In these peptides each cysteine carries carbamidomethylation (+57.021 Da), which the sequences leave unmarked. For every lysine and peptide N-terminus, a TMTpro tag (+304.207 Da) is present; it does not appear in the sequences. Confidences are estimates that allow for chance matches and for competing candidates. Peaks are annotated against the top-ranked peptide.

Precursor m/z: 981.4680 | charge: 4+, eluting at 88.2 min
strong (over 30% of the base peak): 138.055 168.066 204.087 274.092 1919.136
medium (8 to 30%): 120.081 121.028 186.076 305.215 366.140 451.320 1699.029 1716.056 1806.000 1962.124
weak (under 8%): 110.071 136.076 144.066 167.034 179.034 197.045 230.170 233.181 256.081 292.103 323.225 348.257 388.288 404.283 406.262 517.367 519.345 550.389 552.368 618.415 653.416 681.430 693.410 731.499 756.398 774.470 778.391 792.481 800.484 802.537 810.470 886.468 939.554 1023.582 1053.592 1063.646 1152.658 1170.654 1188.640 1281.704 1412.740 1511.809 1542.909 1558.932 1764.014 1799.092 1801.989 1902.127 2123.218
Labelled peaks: 451.320 is y1 +K | 552.368 is y2 +T | 653.416 is y3 +T | 800.484 is y4 +F | 404.283 is b1 +V | 517.367 is b2 +L | 618.415 is b3 +T | 731.499 is b4 +L | 802.537 is b5 +A | 1063.646 is b7 +NF | 138.055 is HexNAc fragment oxonium | 144.066 is HexNAc fragment oxonium | 168.066 is HexNAc-2H2O oxonium | 186.076 is HexNAc-H2O oxonium | 204.087 is HexNAc oxonium | 274.092 is NeuAc-H2O oxonium | 292.103 is NeuAc oxonium | 366.140 is HexHexNAc oxonium | 1716.056 is Y0 | 1919.136 is Y1 | 120.081 is Imm-F | 305.215 is intact tag
Leading candidate: VLTLANFTTK plus an N-glycan near 2206 Da; its composition is open, taking the precursor as the M+1 isotope peak - 90%

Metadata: The sample comes from Rattus norvegicus. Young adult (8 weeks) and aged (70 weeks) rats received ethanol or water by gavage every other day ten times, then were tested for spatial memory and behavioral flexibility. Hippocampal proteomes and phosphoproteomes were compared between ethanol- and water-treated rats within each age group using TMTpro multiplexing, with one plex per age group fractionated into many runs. Experimental condition: material: hippocampus; time: young adult (8 weeks old at start); tmt mix: ethanol gavage and water gavage rats; fraction: 16. The proteins were cleaved with trypsin. Data were collected on Q Exactive HF.